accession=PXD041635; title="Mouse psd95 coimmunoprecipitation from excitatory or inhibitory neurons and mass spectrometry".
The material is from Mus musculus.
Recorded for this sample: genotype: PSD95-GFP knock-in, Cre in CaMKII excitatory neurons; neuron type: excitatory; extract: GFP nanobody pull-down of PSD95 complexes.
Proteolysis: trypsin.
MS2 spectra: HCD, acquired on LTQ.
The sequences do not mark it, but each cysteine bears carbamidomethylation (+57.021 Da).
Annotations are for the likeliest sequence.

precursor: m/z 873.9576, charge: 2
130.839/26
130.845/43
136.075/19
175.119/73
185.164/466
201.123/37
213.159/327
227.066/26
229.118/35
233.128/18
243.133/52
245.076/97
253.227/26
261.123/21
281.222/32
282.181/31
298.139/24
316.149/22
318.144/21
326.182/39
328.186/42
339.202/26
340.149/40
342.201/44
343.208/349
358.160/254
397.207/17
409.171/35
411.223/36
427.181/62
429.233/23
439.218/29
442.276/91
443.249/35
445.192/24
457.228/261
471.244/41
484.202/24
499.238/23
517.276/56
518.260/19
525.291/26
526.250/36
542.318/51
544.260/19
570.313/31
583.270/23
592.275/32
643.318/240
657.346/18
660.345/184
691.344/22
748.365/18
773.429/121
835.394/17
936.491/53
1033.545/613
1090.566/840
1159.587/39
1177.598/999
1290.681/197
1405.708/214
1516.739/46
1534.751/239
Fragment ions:
136.075,Imm-Y
175.119,y1
185.164,a2
201.123,int(LS)
213.159,b2
227.066,int(ED-H2O)
229.118,int(DL)
233.128,int(PY-CO)
243.133,int(IE)
245.076,int(ED)
261.123,int(PY)
298.139,int(DLS-H2O)
316.149,int(DLS)
318.144,int(W[Dioxidation]V)
326.182,y3-NH3
340.149,int(IED-H2O)
342.201,b3
343.208,y3
358.160,int(IED)
429.233,a4
439.218,b4-H2O
442.276,y4
445.192,int(EDLS)
457.228,b4
471.244,int(IEDL)
517.276,y8++
542.318,a5
570.313,b5
592.275,int(PYIW[Dioxidation])
643.318,y5-NH3
657.346,b6
660.345,y5
691.344,int(PYIW[Dioxidation]V)
773.429,y6
936.491,y7
1033.545,y8
1090.566,y9
1159.587,y10-H2O
1177.598,y10
1290.681,y11
1405.708,y12
1516.739,y13-H2O
1534.751,y13
Best candidate: VIEDLSGPYIW[Dioxidation]VPAR [highly likely]
Modified residues: dioxidation on W11
Formula: C81H123N19O24
Precursor error: +1.0 ppm
Bond coverage: 12 of 14
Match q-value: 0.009
Measured neutral mass: 1745.901 Da
Stretches of unproven order: V1-I2, P13-A14